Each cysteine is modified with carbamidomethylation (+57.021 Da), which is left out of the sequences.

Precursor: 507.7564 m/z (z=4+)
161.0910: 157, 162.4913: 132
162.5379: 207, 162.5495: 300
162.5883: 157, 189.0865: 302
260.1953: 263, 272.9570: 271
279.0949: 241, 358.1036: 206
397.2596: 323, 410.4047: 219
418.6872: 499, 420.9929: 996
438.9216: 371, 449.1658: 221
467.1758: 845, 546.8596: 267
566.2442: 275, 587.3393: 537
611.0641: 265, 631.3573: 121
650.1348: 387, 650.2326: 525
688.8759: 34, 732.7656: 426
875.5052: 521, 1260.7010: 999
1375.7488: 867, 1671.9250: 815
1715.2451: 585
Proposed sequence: TSYDVSDSGQLEHIVHLK
Assignment confidence: high
Modifications: none
Elemental formula: C88H138N24O31
Calculated mass: 2026.9960 Da
Precursor error: +0.3 ppm
Bonds covered: 7 of 17
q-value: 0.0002
Source protein: ATP-dependent 6-phosphofructokinase (LOC113113690, A0A6P6QU51)
Residues: 811-828
Observed mass: 2026.996 Da
Order taken from the database: T1-S2, Y3-D4, S6-D7, G9-L11, E12-H16, L17-K18
Peak annotations: 161.0910 -> a2, 189.0865 -> b2, 260.1953 -> y2, 279.0949 -> int. YD, 449.1658 -> b4-H2O, 467.1758 -> b4, 566.2442 -> b5, 587.3393 -> y10(2+), 875.5052 -> y7, 1260.7010 -> y11

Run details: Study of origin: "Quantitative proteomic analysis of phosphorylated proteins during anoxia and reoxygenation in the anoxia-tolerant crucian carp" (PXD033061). This sample is of Carassius carassius origin. The study asks how protein phosphorylation in the brain and liver of the anoxia-tolerant crucian carp changes during anoxia and reoxygenation. Fish were kept 5 days in normoxia, 5 days in anoxia, or 5 days in anoxia followed by 1 day of reoxygenation, and phosphopeptides were quantified label-free. This deposit holds only brain runs. Conditions of this sample: material: brain; extract: phosphopeptides (TiO2 enrichment). Protease: trypsin. These spectra were measured on Q Exactive.